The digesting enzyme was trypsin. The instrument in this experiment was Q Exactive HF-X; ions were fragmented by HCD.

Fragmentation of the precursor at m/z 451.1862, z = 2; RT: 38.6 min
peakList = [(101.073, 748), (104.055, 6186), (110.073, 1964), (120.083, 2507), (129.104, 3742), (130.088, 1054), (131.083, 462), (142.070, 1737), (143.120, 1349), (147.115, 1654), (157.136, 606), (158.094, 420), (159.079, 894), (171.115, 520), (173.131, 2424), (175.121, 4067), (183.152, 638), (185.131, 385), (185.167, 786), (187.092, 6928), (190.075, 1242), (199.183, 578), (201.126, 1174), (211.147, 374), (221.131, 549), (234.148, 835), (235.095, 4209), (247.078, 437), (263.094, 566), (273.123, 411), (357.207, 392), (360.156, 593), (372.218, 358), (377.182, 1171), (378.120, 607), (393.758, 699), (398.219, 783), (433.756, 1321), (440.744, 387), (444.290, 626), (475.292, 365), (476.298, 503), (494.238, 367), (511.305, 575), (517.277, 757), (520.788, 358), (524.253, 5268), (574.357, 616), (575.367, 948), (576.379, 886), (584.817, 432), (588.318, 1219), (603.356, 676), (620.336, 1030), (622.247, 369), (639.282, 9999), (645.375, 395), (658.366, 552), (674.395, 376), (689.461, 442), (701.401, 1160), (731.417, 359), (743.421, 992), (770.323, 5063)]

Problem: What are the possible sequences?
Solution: MMDFSDR
Reliability: very strong

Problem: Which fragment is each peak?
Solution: 104.055 imm. M, 120.083 imm. F, 158.094 y1-NH3, 175.121 y1, 235.095 a2, 247.078 internal-MD, 263.094 b2, 273.123 y2-NH3, 360.156 y3-NH3, 377.182 y3, 378.120 b3, 524.253 y4, 639.282 y5, 770.323 y6

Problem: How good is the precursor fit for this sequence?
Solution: That is an error of +12.0 ppm, since the calculated m/z is 451.1808.

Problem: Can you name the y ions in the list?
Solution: y1, y3, y4, y5 and y6.

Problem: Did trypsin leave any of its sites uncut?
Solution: None were missed.

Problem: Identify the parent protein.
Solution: Beta-ketoacyl-[acyl-carrier-protein] synthase III (fabH, A0AB35FXZ3, Leuconostoc gelidum), residues 146 to 152 (not unique: other genes encoding it, 1).